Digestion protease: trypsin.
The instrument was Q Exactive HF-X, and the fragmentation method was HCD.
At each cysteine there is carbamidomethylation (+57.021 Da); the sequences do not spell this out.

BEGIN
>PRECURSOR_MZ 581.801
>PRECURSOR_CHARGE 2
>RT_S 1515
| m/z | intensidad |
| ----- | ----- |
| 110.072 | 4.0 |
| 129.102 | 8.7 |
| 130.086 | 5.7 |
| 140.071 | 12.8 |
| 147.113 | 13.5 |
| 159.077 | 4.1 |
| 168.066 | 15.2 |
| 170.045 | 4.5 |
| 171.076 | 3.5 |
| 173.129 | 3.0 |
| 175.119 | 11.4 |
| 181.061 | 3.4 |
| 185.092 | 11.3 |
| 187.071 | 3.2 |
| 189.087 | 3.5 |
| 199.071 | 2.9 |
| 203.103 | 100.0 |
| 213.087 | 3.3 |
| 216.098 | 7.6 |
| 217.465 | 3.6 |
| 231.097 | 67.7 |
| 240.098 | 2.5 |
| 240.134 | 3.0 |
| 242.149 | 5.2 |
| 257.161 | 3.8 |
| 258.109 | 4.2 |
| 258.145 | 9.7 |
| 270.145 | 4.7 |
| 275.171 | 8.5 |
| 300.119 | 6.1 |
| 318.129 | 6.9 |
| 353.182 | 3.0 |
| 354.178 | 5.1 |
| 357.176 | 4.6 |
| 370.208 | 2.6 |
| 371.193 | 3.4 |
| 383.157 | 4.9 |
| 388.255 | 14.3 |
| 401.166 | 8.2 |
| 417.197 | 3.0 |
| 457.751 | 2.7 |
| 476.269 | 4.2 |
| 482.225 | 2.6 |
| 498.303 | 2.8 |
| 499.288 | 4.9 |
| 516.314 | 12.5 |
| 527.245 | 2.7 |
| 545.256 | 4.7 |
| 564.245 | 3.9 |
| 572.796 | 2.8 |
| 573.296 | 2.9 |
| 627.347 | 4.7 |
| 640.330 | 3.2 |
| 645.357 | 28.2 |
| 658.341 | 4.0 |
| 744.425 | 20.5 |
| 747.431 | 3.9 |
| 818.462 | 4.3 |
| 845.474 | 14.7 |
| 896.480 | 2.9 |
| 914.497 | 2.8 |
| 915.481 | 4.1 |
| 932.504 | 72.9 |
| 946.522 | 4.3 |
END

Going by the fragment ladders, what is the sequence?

The precursor appears at m/z 581.801 with charge 2+; its neutral mass is 1161.587 Da.

The y series is read from the C-terminus and starts from water plus a proton (19.018):
y1 147.113: +128.095 = K
y2 275.171: +128.058 = Q
y3 388.255: +113.084 = L/I
y4 516.314: +128.059 = Q
y5 645.357: +129.043 = E
y6 744.425: +99.068 = V
y7 845.474: +101.049 = T
y8 932.504: +87.030 = S
From the end of the y ladder to the whole peptide (MH+): 230.09 = a gap that could be E + T, or M + V

b ladder from the N-terminus, baseline proton = 1.007:
b2 231.097: +230.090 = a gap that could be E + T, or M + V
b3 318.129: +87.032 = S

So far the sequence reads [gap 230.090]STVEQLQK, with masses in place of the unread parts. L stands for leucine or isoleucine, which have the same mass.

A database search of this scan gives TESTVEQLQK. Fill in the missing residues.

TE accounts for the 230.090 gap (calc. 230.090).
Its calculated mass is 1161.588 Da, and the precursor gives 1161.587.

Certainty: confident
Ion assignments: 129.102 = y_1-H2O, 130.086 = y_1-NH3, 147.113 = y_1, 171.076 = int(ST-H2O), 189.087 = int(ST), 203.103 = a_2, 213.087 = b_2-H2O, 231.097 = b_2, 240.098 = int(EQ-H2O), 242.149 = int(QL), 257.161 = y_2-H2O, 258.109 = int(EQ), 258.145 = y_2-NH3, 275.171 = y_2, 300.119 = b_3-H2O, 318.129 = b_3, 353.182 = int(EQL-H2O), 357.176 = int(VEQ), 370.208 = int(QLQ), 371.193 = int(EQL), 388.255 = y_3, 401.166 = b_4-H2O, 417.197 = int(ESTV), 457.751 = y_8-H2O²⁺, 498.303 = y_4-H2O, 499.288 = y_4-NH3, 516.314 = y_4, 572.796 = precursor-H2O²⁺, 573.296 = precursor-H2O²⁺ 13C, 627.347 = y_5-H2O, 645.357 = y_5, 744.425 = y_6, 845.474 = y_7, 914.497 = y_8-H2O, 915.481 = y_8-NH3, 932.504 = y_8